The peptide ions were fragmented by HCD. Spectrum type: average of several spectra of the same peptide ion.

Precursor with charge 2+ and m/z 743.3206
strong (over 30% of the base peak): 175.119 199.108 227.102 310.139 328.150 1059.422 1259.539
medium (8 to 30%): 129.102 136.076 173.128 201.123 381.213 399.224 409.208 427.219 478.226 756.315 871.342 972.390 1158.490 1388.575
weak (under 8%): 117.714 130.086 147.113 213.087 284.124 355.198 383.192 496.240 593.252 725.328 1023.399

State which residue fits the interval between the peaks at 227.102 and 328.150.
Gap 101.048: threonine (T), residue mass 101.048.

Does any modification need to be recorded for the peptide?
None.

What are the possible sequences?
PETVSTDYDTSDR [99%]

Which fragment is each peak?
y_1: 175.119
y_4: 478.226
y_5: 593.252
y_6: 756.315
y_7: 871.342
y_8: 972.390
y_9: 1059.422
y_10: 1158.490
y_11: 1259.539
y_12: 1388.575
b_2: 227.102
b_3: 328.150
b_4: 427.219
b_3-H2O: 310.139
b_4-H2O: 409.208
b_5-H2O: 496.240
a_2: 199.108
a_4: 399.224
internal TV-CO: 173.128
internal TV: 201.123
imm. Y: 136.076

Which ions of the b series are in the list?
b2, b3 and b4.

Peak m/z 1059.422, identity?
m/z 1059.422 represents y_9, namely the last 9 residues (STDYDTSDR), charge 1+.

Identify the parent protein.
Carbamoyl phosphate synthase large chain (carB, P00968), residues 603 to 615.

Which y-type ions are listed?
y1, y4, y5, y6, y7, y8, y9, y10, y11 and y12.